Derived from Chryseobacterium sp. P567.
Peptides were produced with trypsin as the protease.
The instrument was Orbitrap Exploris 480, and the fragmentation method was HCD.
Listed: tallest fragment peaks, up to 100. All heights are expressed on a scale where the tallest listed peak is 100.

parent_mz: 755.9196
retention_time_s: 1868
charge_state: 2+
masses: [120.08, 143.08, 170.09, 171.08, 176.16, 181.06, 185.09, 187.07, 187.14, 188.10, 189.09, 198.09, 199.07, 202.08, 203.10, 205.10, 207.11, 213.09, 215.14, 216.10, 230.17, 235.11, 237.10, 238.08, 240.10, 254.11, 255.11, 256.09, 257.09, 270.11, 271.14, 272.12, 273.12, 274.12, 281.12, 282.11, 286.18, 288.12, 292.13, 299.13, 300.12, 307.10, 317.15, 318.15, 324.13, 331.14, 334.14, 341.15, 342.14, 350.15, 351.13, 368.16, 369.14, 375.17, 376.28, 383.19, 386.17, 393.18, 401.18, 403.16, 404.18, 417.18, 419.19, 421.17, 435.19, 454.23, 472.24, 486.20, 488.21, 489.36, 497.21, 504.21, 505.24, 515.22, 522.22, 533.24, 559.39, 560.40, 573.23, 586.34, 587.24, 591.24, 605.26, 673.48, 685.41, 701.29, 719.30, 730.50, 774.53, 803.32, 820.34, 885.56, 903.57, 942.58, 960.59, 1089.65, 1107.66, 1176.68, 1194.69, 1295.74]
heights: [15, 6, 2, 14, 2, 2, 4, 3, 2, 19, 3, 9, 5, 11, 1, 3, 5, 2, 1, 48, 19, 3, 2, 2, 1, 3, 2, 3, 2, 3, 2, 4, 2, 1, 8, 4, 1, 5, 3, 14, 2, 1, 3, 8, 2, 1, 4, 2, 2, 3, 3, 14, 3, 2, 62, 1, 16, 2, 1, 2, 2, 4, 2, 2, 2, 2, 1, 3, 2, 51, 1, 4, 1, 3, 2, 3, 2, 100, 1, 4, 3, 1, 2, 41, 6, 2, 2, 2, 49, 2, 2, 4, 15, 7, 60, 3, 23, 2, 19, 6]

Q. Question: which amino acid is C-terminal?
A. Lysine (K).

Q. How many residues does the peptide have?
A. Residues: 12.

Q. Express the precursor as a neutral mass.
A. Result 1509.825 Da; calc: (m/z − 1.00728) × 2.

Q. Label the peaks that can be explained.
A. 376.28 y1+, 489.36 y2+, 560.40 y3+, 673.48 y4+, 774.53 y5+, 903.57 y6+, 960.59 y7+, 1107.66 y8+, 1194.69 y9+, 1295.74 y10+, 216.10 b2+, 317.15 b3+, 404.18 b4+, 885.56 y6-H2O+, 942.58 y7-H2O+, 1089.65 y8-H2O+, 1176.68 y9-H2O+, 198.09 b2-H2O+, 199.07 b2-NH3+, 299.13 b3-H2O+, 300.12 b3-NH3+, 386.17 b4-H2O+, 533.24 b5-H2O+, 591.24 b6-NH3+, 719.30 b7-H2O+, 820.34 b8-H2O+, 188.10 a2+, 171.08 int. TS-H2O, 185.09 int. TT-H2O, 187.07 int. GE, 187.14 int. TI-CO, 189.09 int. TS, 203.10 int. TT, 205.10 int. FG, 207.11 int. SF-CO, 215.14 int. TI, 235.11 int. SF, 270.11 int. GET-H2O, 274.12 int. SFG-H2O, 286.18 int. TIA, 288.12 int. GET, 292.13 int. SFG, 334.14 int. FGE, 393.18 int. TSFG, 421.17 int. SFGE, 435.19 int. FGET, 120.08 imm(F), 230.17 cleaved tag

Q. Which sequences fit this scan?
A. NTTSFGETIALK[TMT6plex] (confidence 0.99)

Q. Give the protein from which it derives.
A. 3-hydroxyacyl-ACP dehydratase (EU348_12895, A0A411DNS9, Chryseobacterium indologenes), residues 105 to 116; the same sequence is also encoded elsewhere (other genes: 3).

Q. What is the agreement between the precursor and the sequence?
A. Calculation gives m/z 755.9194, hence an error of +0.3 ppm.

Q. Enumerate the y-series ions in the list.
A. y1, y2, y3, y4, y5, y6, y7, y8, y9 and y10.